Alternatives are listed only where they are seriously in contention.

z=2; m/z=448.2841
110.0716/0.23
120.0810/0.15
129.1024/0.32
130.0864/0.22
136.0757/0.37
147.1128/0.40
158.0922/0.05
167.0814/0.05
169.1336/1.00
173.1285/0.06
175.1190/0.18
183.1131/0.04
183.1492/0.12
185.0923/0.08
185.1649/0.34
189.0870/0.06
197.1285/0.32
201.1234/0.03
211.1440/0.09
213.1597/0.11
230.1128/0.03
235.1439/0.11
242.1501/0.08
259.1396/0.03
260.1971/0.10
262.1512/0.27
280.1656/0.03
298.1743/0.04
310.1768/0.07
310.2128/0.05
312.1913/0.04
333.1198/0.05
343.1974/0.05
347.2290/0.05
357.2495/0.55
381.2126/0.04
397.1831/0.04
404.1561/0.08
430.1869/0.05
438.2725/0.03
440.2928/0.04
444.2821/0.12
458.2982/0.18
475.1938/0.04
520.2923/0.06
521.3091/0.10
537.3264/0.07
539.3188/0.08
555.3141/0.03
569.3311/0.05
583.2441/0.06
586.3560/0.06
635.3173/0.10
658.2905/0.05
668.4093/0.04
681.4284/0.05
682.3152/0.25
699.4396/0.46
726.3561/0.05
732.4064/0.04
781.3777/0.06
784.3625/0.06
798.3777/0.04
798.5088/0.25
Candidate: PVLQTPIK
Assignment confidence: 0.99
Mods: none; Calculated monoisotopic mass: 894.5539 Da; Mass error: -0.2 ppm; Backbone bonds with an ion: 7 of 7; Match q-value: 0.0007; Order not shown by the fragments: none
Identified fragments: 129.1024: y1-H2O+, 130.0864: y1-NH3+, 147.1128: y1+, 169.1336: a2+, 183.1492: internal PI-CO, 185.1649: internal VL-CO, 197.1285: b2+, 211.1440: internal PI, 213.1597: internal VL, 230.1128: internal QT, 242.1501: internal LQ, 260.1971: y2+, 310.2128: b3+, 312.1913: internal TPI, 343.1974: internal LQT, 357.2495: y3+, 438.2725: b4+, 458.2982: y4+, 521.3091: b5-H2O+, 539.3188: b5+, 569.3311: y5-NH3+, 586.3560: y5+, 681.4284: y6-H2O+, 699.4396: y6+, 798.5088: y7+

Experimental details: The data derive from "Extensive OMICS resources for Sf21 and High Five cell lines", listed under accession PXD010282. Species listed for the study: Spodoptera frugiperda and Trichoplusia ni. Conditions of this sample: strain: Sf21; material: cells; extract: tryptic peptides, high pH reversed-phase prefractionated; method: MaxQuant Andromeda peak list, HCD FTMS. The proteins were cleaved with trypsin. These are deconvoluted peaks, so an ion of higher charge, the precursor included, can appear at its 1+ m/z.